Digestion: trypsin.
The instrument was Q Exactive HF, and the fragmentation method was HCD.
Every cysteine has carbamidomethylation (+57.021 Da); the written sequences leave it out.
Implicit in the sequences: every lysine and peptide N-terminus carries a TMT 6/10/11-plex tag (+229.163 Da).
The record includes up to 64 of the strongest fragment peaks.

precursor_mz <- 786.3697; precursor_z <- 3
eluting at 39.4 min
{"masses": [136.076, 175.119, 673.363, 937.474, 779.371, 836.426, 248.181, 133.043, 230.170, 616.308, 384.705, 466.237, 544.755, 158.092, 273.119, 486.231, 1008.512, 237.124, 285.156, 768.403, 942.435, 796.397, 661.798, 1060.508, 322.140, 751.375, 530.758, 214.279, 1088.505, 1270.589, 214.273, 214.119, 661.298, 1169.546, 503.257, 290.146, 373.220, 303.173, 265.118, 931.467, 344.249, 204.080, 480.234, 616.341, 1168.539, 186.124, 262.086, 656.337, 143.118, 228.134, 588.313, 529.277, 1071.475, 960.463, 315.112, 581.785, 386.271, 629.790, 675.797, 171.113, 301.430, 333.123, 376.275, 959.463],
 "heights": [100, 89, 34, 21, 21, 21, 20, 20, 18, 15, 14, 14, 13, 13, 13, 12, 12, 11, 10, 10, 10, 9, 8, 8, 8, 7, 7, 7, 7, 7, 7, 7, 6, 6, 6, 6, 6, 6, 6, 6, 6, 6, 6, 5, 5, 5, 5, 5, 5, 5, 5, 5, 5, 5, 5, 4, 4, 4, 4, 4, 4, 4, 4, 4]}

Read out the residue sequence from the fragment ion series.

From precursor m/z 786.3697 and charge 3+, the neutral mass comes to 2356.087 Da.

y ladder, read from the C-terminal end, beginning with water plus a proton (19.018):
y1 175.119: +156.101 = R
y2 290.146: +115.027 = D
y4 503.257: +213.111 = a gap that could be G + R, or N + V
y5 616.341: +113.084 = L/I
y6 673.363: +57.022 = G
y7 836.426: +163.063 = Y
y8 937.474: +101.048 = T
y9 1008.512: +71.038 = A
y10 1168.539: +160.027 = C(+57.02)
How far from the last y ion to MH+? 1188.56 = residues not identified by this step

b series, read from the N-terminus, starting from a proton (1.007):
b1 386.271: +385.264 = R with the terminal +229.16
b ion 796.397: +410.126 = residues not identified by this step
b ion 959.463: +163.066 = Y
b ion 1088.505: +129.042 = E

Joining the ladders at b 1088.505 and y 1168.539: 101.06 = T

These singly charged ions give only part of the sequence: R[gap 410.126]YETCATYGL[gap 213.111]DR. I and L are not distinguished.

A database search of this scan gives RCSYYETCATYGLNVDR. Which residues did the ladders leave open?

C[+57.0215]SY accounts for the 410.126 gap (calc. 410.126).
NV accounts for the 213.111 gap (calc. 213.111).
Its calculated mass is 2356.078 Da, and the precursor gives 2356.087.

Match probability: 0.99
Annotation: 133.04 immonium C(cam); 136.08 immonium Y; 143.12 internal GL-CO; 158.09 y1-NH3; 171.11 internal GL; 175.12 y1; 186.12 internal NV-CO; 214.12 internal NV; 228.13 internal LN; 230.17 cleaved tag; 237.12 internal TY-CO; 262.09 internal TC; 265.12 internal TY; 273.12 y2-NH3; 285.16 internal GLN; 290.15 y2; 315.11 internal TCA-H2O; 322.14 internal TYG; 333.12 internal TCA; 386.27 b1; 480.23 b5++; 486.23 y4-NH3; 503.26 y4; 529.28 b2-NH3; 544.76 b6++; 616.31 b3-NH3; 616.34 y5; 656.34 y6-NH3; 673.36 y6; 768.40 a4; 779.37 b4-NH3; 796.40 b4; 836.43 y7; 931.47 a5; 937.47 y8; 942.44 b5-NH3; 959.46 b5; 960.46 b5 M+1; 1008.51 y9; 1060.51 a6; 1071.48 b6-NH3; 1088.51 b6; 1168.54 y10; 1169.55 y10 M+1